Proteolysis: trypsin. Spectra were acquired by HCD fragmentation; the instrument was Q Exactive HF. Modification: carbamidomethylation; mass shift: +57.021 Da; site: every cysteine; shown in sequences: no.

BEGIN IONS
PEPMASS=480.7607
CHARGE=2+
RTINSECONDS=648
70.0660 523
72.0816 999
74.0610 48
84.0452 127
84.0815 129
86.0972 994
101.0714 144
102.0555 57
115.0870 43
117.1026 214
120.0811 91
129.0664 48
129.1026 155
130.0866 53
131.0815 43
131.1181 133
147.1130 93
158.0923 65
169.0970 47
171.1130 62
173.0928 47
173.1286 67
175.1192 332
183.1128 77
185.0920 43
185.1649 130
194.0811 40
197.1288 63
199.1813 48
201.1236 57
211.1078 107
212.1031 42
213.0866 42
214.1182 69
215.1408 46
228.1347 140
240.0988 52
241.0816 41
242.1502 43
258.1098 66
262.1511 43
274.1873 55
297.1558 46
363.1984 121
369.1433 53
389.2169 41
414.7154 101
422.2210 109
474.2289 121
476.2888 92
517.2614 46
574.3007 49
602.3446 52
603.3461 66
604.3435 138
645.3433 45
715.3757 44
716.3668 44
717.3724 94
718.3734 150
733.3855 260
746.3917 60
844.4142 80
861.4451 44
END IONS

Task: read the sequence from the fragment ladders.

A precursor at m/z 480.7607 with charge 2+ means a neutral mass of 959.507 Da.

y ions, from the C-terminus, starting at water plus a proton (19.018):
y1 175.1192: +156.1014 = R
y2 262.1511: +87.0319 = S
y3 363.1984: +101.0473 = T
y4 476.2888: +113.0904 = L/I
y5 604.3435: +128.0547 = Q
y6 733.3855: +129.0420 = E
y7 861.4451: +128.0596 = Q
Mass difference, last y ion to MH+: 99.07 = V

The matched peptide reads VQEQLTSR and has a calculated mass of 959.504 Da. The mass differences alone cannot distinguish L from I.

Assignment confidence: 99%
Peak annotations: 175.1192 -> y(1), 262.1511 -> y(2), 363.1984 -> y(3), 476.2888 -> y(4), 604.3435 -> y(5), 733.3855 -> y(6), 861.4451 -> y(7), 228.1347 -> b(2), 158.0923 -> y(1)-NH3, 715.3757 -> y(6)-H2O, 844.4142 -> y(7)-NH3, 422.2210 -> y(7)-H2O++, 211.1078 -> b(2)-NH3, 197.1288 -> internal-LT-H2O, 215.1408 -> internal-LT, 240.0988 -> internal-QE-H2O, 242.1502 -> internal-QL, 258.1098 -> internal-QE, 72.0816 -> immonium V, 74.0610 -> immonium T, 84.0452 -> immonium E-H2O, 86.0972 -> immonium L/I, 101.0714 -> immonium Q, 102.0555 -> immonium E